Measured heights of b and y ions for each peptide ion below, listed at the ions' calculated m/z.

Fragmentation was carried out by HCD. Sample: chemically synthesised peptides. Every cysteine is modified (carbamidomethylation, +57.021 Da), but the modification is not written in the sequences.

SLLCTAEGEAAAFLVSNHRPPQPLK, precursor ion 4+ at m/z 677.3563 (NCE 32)
147.113 : 12 "y1"
201.123 : 100 "b2"
260.197 : 3 "y2"
314.207 : 21 "b3"
357.250 : 21 "y3"
462.605 : 4 "y12^3"
474.238 : 3 "b4"
511.628 : 9 "y13^3"
535.307 : 9 "y14^3"
543.812 : 6 "y9^2"
558.986 : 5 "y15^3"
575.286 : 3 "b5"
582.665 : 3 "y16^3"
587.328 : 34 "y10^2"
636.862 : 65 "y11^2"
644.687 : 3 "y18^3"
646.323 : 6 "b6"
679.414 : 35 "y6"
687.701 : 4 "y19^3"
693.404 : 70 "y12^2"
745.062 : 4 "y21^3"
766.938 : 82 "y13^2"
775.365 : 7 "b7"
798.406 : 7 "y22^3"
802.457 : 87 "y14^2"
832.387 : 5 "b8"
835.515 : 11 "y7"
837.976 : 54 "y15^2"
873.494 : 50 "y16^2"
936.451 : 3 "b18^2"
938.015 : 18 "y17^2"
961.430 : 11 "b9"
966.526 : 70 "y18^2"
972.574 : 8 "y8"
1014.502 : 3 "b19^2"
1031.047 : 44 "y19^2"
1066.566 : 37 "y20^2"
1086.617 : 4 "y9"
1103.504 : 5 "b11"
1117.090 : 29 "y21^2"
1173.649 : 19 "y10"
1253.647 : 3 "y23^2"
1272.717 : 6 "y11"
1385.801 : 3 "y12"

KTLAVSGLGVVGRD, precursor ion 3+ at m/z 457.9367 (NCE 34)
134.045 : 4 "y1"
223.622 : 7 "y4^2"
230.150 : 4 "b2"
273.156 : 2 "y5^2"
290.146 : 2 "y2"
300.689 : 1 "b6^2"
343.234 : 2 "b3"
347.167 : 49 "y3"
358.208 : 1 "y7^2"
385.742 : 1 "b8^2"
414.271 : 9 "b4"
446.236 : 100 "y4"
513.340 : 10 "b5"
545.304 : 17 "y5"
600.372 : 2 "b6"
602.326 : 77 "y6"
657.393 : 36 "b7"
715.410 : 3 "y7"
770.477 : 4 "b8"
772.431 : 2 "y8"
827.499 : 17 "b9"
859.463 : 2 "y9"
926.567 : 3 "b10"

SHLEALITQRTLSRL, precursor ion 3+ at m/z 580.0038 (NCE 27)
132.102 : 5 "y1"
225.098 : 62 "b2"
338.182 : 18 "b3"
375.235 : 1 "y3"
437.267 : 1 "y7^2"
467.225 : 4 "b4"
487.791 : 2 "y8^2"
538.262 : 3 "b5"
544.333 : 4 "y9^2"
575.322 : 1 "b10^2"
589.367 : 1 "y5"
600.875 : 7 "y10^2"
636.393 : 16 "y11^2"
651.346 : 2 "b6"
682.388 : 1 "b12^2"
700.915 : 55 "y12^2"
757.457 : 100 "y13^2"
764.430 : 1 "b7"
803.955 : 3 "b14^2"

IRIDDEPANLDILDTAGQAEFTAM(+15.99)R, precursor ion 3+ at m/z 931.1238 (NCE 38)
175.119 : 27 "y1"
270.192 : 7 "b2"
371.690 : 2 "b6^2"
393.191 : 4 "y3"
420.217 : 10 "b7^2"
455.735 : 2 "b8^2"
494.239 : 17 "y4"
498.303 : 22 "b4"
512.757 : 3 "b9^2"
569.299 : 7 "b10^2"
613.330 : 70 "b5"
626.812 : 3 "b11^2"
641.308 : 12 "y5"
742.373 : 89 "b6"
770.350 : 11 "y6"
841.387 : 9 "y7"
910.463 : 27 "b8"
1024.506 : 38 "b9"
1025.499 : 14 "y19^2"
1026.467 : 14 "y9"
1137.590 : 3 "b10"
1235.608 : 10 "b23^2"
1252.617 : 100 "b11"
1365.701 : 10 "b12"
1593.812 : 3 "b14"